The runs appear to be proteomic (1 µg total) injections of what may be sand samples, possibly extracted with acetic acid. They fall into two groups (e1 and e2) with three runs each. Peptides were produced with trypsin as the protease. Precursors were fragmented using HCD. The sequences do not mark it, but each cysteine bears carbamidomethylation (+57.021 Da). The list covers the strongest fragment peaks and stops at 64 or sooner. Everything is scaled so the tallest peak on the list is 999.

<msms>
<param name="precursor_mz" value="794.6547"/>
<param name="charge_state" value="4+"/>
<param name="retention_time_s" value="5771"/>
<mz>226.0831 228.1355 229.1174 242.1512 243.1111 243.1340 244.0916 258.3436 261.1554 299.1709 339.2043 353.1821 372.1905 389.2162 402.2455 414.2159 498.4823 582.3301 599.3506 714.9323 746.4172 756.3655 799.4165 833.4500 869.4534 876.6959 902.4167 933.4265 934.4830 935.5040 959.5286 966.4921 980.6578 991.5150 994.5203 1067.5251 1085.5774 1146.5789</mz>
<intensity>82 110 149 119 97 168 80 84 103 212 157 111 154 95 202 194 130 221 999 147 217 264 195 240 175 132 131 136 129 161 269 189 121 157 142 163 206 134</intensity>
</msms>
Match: LWNINDIESLQELSNEIETTSFPLQNK
ID confidence: very likely, 90%
Mods: none
Molecular formula: C140H219N35O49
Matched intensity: 56%
Backbone bonds with an ion: 8 of 26
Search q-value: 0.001
Neutral mass: 3174.590 Da
Fragment annotation: 599.35 y5; 756.37 b6; 833.45 y7; 582.33 y5-NH3; 746.42 y6; 414.22 b3; 869.45 b7; 243.13 int. IE; 1067.53 b9-H2O; 339.20 int. PLQ; 372.19 y3-NH3; 229.12 int. DI; 1146.58 y10-H2O; 242.15 int. LQ; 228.14 int. NI; 261.16 y2; 389.22 y3; 226.08 int. NE-H2O; 244.09 int. NE